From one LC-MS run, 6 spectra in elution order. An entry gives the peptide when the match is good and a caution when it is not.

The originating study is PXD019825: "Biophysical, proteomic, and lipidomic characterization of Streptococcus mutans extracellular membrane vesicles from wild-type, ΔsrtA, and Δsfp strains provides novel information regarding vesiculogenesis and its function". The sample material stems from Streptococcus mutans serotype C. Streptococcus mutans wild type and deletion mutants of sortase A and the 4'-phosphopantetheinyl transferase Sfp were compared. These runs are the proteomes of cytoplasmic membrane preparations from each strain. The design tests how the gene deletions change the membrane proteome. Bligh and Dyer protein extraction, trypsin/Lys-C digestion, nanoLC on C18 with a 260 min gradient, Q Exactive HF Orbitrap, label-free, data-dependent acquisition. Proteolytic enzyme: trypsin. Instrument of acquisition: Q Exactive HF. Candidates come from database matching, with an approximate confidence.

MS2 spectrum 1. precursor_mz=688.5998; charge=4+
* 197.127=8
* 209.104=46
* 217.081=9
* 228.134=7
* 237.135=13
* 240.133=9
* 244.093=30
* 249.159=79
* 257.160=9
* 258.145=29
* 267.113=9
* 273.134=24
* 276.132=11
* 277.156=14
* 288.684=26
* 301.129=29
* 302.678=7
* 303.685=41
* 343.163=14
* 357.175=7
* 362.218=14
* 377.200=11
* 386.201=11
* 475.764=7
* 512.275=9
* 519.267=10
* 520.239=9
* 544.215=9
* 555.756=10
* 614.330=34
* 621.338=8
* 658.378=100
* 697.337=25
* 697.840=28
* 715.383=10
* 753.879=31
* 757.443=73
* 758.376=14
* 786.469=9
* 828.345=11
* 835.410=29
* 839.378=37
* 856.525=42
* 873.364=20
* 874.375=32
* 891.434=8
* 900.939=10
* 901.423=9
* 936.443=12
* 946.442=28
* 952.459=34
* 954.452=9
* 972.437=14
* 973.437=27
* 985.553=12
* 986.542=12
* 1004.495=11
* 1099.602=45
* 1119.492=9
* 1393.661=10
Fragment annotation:
- 621.338: y5
- 1393.661: y12
- 697.337: y12(2+)
- 753.879: y13(2+)
- 835.410: y14(2+)
- 900.939: y15(2+)
- 936.443: y16(2+)
- 209.104: b2
- 302.678: b6(2+)
- 475.764: b9(2+)
- 257.160: y2-H2O
- 258.145: y2-NH3
- 386.201: y3-NH3
- 697.840: y12(2+) iso1
Call: HAAKPVFQAMYLGESDRLDAFQQK picked at isotope +1, 90%
Calculated monoisotopic mass: 2749.3646 Da
Matched intensity: 21%
Measured neutral mass: 2750.370 Da (M+1 peak)
Order not shown by the fragments: H1-A2, A3-V6, F7-Q8, G13-D19, A20-K24

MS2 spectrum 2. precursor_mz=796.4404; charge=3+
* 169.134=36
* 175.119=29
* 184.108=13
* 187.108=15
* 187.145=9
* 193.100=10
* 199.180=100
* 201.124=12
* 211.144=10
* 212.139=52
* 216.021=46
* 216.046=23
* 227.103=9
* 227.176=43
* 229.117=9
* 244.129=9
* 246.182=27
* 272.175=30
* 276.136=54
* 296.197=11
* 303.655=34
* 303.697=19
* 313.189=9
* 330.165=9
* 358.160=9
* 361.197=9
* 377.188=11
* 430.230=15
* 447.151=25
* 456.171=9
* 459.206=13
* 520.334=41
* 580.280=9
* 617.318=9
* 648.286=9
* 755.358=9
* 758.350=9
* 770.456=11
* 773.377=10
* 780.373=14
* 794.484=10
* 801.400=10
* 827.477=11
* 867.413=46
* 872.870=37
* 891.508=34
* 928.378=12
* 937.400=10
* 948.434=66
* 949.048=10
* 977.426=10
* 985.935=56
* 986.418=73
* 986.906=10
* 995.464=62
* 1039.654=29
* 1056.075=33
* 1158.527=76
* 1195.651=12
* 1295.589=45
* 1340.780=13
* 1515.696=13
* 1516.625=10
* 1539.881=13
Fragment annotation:
- 246.182: y2
- 1039.654: y9
- 520.334: y9(2+)
- 1340.780: y12
- 1539.881: y14
- 770.456: y14(2+)
- 891.508: y16(2+)
- 1056.075: y19(2+)
- 276.136: b2
- 377.188: b3
- 212.139: b2-CH4SO
- 313.189: b3-CH4SO
Call: M(ox)KTDIEIAQSVDLRPITNVVK picked at isotope +1, 65%; or none of these, 35%
Measured neutral mass: 2386.299 Da (M+1 peak)

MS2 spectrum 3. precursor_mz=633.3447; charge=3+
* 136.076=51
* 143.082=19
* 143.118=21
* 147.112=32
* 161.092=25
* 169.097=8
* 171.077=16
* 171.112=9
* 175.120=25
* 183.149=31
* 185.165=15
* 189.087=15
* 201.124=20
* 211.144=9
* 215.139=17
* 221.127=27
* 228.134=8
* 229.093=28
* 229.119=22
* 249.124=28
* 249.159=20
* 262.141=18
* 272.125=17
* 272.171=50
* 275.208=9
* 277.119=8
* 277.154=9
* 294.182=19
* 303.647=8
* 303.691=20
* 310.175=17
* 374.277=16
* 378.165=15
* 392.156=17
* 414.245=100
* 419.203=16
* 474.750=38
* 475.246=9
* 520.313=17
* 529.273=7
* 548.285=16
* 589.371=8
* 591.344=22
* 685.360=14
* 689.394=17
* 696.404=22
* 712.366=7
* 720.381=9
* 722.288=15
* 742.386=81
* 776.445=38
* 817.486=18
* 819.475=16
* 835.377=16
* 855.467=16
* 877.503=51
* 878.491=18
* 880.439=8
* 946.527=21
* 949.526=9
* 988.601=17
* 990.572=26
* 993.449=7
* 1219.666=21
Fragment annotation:
- 175.120: y1
- 414.245: y4
- 529.273: y5
- 685.360: y7
- 742.386: y8
- 855.467: y9
- 589.371: b5
- 817.486: b7
- 946.527: b8
- 949.526: precursor(2+)
- 228.134: internal IGG
- 272.125: internal GVD
- 136.076: Imm-Y
Call: AKLYILDEPIGGVDPAAR, 85%; or none of these, 15%
Calculated monoisotopic mass: 1897.0309 Da
Matched intensity: 28%
Measured neutral mass: 1897.012 Da
Order not shown by the fragments: A1-I5, L6-D7, G12-V13, P15-A17

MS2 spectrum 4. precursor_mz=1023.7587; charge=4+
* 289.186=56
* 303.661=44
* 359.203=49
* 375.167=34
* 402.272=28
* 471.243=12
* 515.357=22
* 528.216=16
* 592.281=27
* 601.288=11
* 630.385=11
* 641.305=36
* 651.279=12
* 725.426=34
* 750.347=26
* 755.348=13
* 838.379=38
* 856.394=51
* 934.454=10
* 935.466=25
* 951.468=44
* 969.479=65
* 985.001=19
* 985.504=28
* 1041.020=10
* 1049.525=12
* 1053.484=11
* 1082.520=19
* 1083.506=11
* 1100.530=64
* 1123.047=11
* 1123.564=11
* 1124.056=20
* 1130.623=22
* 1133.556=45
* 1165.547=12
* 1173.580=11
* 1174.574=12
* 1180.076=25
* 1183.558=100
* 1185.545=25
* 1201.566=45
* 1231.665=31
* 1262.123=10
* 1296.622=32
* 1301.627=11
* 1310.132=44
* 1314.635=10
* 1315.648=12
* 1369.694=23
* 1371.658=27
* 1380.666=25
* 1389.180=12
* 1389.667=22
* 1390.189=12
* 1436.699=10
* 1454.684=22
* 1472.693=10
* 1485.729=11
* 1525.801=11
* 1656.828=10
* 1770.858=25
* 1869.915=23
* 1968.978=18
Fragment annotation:
- 289.186: y3
- 402.272: y4
- 515.357: y5
- 630.385: y6
- 1130.623: y10
- 1231.665: y11
- 1656.828: y15
- 1770.858: y16
- 1869.915: y17
- 935.466: y17(2+)
- 1968.978: y18
- 985.001: y18(2+)
- 1049.525: y19(2+)
- 1123.047: y20(2+)
- 1180.076: y21(2+)
- 1310.132: y23(2+)
- 1389.180: y25(2+)
- 528.216: b4
- 641.305: b5
- 755.348: b6
- 856.394: b7
- 969.479: b8
- 1100.530: b9
- 1201.566: b10
- 601.288: b10(2+)
- 1314.635: b11
- 1371.658: b12
- 1472.693: b13
- 1315.648: b35(3+)
- 1041.020: y19-NH3(2+)
- 1301.627: y23-NH3(2+)
- 1380.666: y25-NH3(2+)
- 1436.699: y26-H2O(2+)
- 838.379: b7-H2O
- 951.468: b8-H2O
- 1082.520: b9-H2O
- 1083.506: b9-NH3
- 1183.558: b10-H2O
- 592.281: b10-H2O(2+)
- 1296.622: b11-H2O
- 1454.684: b13-H2O
- 1053.484: b18-NH3(2+)
- 375.167: internal PYN
- 651.279: internal PYNFE
- 985.504: y18(2+) iso1
Call: ENFHLNTLMTIGTPYNFEVVNSSNHTQMLQDLIAAK picked at isotope +1, 98%
Calculated monoisotopic mass: 4089.9928 Da
Matched intensity: 75%
Measured neutral mass: 4091.006 Da (M+1 peak)
Order not shown by the fragments: E1-H4, P14-Y15, S22-H25, Q27-Q30

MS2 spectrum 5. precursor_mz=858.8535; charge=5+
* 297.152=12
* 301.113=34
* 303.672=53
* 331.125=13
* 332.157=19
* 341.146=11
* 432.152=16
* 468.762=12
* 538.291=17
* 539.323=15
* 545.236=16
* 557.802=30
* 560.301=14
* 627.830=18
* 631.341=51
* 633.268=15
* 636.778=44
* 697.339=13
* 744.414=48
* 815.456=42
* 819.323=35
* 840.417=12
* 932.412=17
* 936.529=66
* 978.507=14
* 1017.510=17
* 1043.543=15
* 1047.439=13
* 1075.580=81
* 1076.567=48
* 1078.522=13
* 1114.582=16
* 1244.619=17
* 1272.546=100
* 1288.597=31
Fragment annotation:
- 560.301: y5
- 631.341: y6
- 744.414: y7
- 815.456: y8
- 978.507: y9
- 1075.580: y10
- 538.291: y10(2+)
- 1078.522: b9
- 1288.597: b11-NH3
- 301.113: internal DGQ
- 331.125: internal SDQ
- 332.157: internal SFP
- 341.146: internal DQP
Call: SFIKEPDNFLNSLTLVNSLHSFPVLASDQPYAIALDGQK picked at isotope +1, 45%; or SFIKEPDNFLN(deam)SLTLVNSLHSFPVLASDQPYAIALDGQK, 5%; or none of these, 50%
Measured neutral mass: 4289.231 Da (M+1 peak)

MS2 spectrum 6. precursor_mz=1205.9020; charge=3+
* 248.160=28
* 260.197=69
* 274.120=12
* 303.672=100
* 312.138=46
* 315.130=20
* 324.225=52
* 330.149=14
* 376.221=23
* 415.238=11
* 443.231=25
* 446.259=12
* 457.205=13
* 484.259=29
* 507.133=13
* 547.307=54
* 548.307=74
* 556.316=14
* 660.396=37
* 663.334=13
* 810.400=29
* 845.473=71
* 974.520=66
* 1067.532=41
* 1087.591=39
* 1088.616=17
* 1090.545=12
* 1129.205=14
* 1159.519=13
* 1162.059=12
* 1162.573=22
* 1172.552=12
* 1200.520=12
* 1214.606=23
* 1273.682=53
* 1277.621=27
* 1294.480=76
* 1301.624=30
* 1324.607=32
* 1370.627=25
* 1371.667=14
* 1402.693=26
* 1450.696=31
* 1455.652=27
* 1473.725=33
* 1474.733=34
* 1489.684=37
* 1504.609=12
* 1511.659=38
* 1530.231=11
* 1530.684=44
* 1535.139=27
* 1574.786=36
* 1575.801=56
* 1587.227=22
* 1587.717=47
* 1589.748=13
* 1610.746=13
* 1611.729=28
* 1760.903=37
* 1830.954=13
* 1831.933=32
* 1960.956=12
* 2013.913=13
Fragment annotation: nothing assigned
Call: no confident match
Measured neutral mass: 3614.684 Da